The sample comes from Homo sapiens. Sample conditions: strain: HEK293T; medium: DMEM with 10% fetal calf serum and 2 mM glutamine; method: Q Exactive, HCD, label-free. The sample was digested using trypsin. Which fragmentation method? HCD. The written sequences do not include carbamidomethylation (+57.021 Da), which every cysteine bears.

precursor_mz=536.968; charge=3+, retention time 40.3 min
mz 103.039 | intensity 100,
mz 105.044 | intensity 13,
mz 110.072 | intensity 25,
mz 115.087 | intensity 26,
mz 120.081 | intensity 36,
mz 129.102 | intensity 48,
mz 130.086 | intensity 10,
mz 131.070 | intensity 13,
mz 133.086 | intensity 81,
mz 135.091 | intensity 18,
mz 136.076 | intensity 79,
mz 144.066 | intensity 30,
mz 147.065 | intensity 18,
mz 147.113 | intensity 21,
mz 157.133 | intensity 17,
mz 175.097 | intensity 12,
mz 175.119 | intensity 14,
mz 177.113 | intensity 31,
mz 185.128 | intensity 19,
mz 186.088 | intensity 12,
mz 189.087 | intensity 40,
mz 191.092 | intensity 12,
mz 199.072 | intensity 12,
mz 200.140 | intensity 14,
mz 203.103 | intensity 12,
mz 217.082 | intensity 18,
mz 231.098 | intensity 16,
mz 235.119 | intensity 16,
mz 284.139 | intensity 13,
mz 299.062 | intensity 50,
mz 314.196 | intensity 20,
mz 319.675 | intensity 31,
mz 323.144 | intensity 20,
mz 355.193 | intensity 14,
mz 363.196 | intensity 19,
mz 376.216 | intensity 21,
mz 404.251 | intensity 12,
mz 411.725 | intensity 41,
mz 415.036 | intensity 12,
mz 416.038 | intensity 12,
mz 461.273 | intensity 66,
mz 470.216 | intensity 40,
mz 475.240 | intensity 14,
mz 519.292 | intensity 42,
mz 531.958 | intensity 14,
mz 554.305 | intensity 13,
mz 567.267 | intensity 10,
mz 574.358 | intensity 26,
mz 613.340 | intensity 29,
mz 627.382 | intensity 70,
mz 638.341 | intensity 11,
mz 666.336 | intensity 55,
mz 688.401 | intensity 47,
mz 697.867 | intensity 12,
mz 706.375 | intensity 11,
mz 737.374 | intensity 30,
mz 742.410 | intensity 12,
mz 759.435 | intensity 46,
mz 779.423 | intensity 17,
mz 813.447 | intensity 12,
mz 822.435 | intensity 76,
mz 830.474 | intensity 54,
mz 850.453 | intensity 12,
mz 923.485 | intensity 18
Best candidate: GQHFPVIAANLGSAVK (prob. 99%)
PTMs: none
Elemental formula: C73H117N21O20
Calculated mass: 1607.8784 Da
Intensity explained: 34%
Taxon: Homo sapiens
Residues whose order the peaks leave open: G1-Q2, S13-V15
Ions assigned:
mz 103.039 | intensity 100 | assignment n/a,
mz 105.044 | intensity 13 | assignment n/a,
mz 110.072 | intensity 25 | assignment H immonium,
mz 115.087 | intensity 26 | assignment n/a,
mz 120.081 | intensity 36 | assignment F immonium,
mz 129.102 | intensity 48 | assignment y1-H2O,
mz 130.086 | intensity 10 | assignment y1-NH3,
mz 131.070 | intensity 13 | assignment n/a,
mz 133.086 | intensity 81 | assignment n/a,
mz 135.091 | intensity 18 | assignment n/a,
mz 136.076 | intensity 79 | assignment n/a,
mz 144.066 | intensity 30 | assignment n/a,
mz 147.065 | intensity 18 | assignment n/a,
mz 147.113 | intensity 21 | assignment y1,
mz 157.133 | intensity 17 | assignment n/a,
mz 175.097 | intensity 12 | assignment n/a,
mz 175.119 | intensity 14 | assignment n/a,
mz 177.113 | intensity 31 | assignment n/a,
mz 185.128 | intensity 19 | assignment n/a,
mz 186.088 | intensity 12 | assignment b2,
mz 189.087 | intensity 40 | assignment n/a,
mz 191.092 | intensity 12 | assignment n/a,
mz 199.072 | intensity 12 | assignment n/a,
mz 200.140 | intensity 14 | assignment n/a,
mz 203.103 | intensity 12 | assignment n/a,
mz 217.082 | intensity 18 | assignment n/a,
mz 231.098 | intensity 16 | assignment n/a,
mz 235.119 | intensity 16 | assignment n/a,
mz 284.139 | intensity 13 | assignment b5 2+,
mz 299.062 | intensity 50 | assignment n/a,
mz 314.196 | intensity 20 | assignment n/a,
mz 319.675 | intensity 31 | assignment n/a,
mz 323.144 | intensity 20 | assignment b3,
mz 355.193 | intensity 14 | assignment n/a,
mz 363.196 | intensity 19 | assignment n/a,
mz 376.216 | intensity 21 | assignment n/a,
mz 404.251 | intensity 12 | assignment y4,
mz 411.725 | intensity 41 | assignment n/a,
mz 415.036 | intensity 12 | assignment n/a,
mz 416.038 | intensity 12 | assignment n/a,
mz 461.273 | intensity 66 | assignment y5,
mz 470.216 | intensity 40 | assignment b4,
mz 475.240 | intensity 14 | assignment n/a,
mz 519.292 | intensity 42 | assignment n/a,
mz 531.958 | intensity 14 | assignment n/a,
mz 554.305 | intensity 13 | assignment n/a,
mz 567.267 | intensity 10 | assignment b5,
mz 574.358 | intensity 26 | assignment y6,
mz 613.340 | intensity 29 | assignment n/a,
mz 627.382 | intensity 70 | assignment n/a,
mz 638.341 | intensity 11 | assignment a6,
mz 666.336 | intensity 55 | assignment b6,
mz 688.401 | intensity 47 | assignment y7,
mz 697.867 | intensity 12 | assignment n/a,
mz 706.375 | intensity 11 | assignment n/a,
mz 737.374 | intensity 30 | assignment n/a,
mz 742.410 | intensity 12 | assignment y8-NH3,
mz 759.435 | intensity 46 | assignment y8,
mz 779.423 | intensity 17 | assignment b7,
mz 813.447 | intensity 12 | assignment y9-NH3,
mz 822.435 | intensity 76 | assignment n/a,
mz 830.474 | intensity 54 | assignment y9,
mz 850.453 | intensity 12 | assignment b8,
mz 923.485 | intensity 18 | assignment n/a